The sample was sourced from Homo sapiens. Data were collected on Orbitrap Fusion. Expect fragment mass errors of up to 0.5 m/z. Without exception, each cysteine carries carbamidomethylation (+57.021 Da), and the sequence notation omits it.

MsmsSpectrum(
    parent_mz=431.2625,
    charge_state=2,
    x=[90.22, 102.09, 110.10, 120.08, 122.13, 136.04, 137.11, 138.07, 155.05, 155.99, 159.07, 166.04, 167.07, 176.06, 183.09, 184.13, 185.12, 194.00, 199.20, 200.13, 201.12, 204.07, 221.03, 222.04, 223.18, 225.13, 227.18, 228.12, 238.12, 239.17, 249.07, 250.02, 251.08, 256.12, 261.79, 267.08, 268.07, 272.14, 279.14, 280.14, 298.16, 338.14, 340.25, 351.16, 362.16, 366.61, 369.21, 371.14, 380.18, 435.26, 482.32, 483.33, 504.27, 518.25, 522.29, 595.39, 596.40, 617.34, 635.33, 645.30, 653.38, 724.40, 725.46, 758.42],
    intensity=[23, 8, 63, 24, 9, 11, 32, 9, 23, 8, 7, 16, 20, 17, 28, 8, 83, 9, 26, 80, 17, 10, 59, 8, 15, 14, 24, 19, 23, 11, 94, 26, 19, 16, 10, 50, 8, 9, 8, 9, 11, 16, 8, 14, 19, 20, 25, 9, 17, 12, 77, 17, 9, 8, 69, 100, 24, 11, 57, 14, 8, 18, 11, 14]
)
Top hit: EHLLLAR(+10) (confidence 0.99)
Cleavages seen: 5 of 6
Protein match: Elongation factor Tu, mitochondrial (TUFM, P49411)
Position in protein: 166-172
Neutral mass: 860.510 Da
Labelled peaks:
ion	m/z
a1	102.09
Imm-H	110.10
y1-18	167.07
y1	185.12
y2-18	238.12
b2-18	249.07
y2	256.12
b2	267.08
y5^2	298.16
b3-18	362.16
y3	369.21
b3	380.18
y4	482.32
y4 iso1	483.33
y5	595.39
y5 iso1	596.40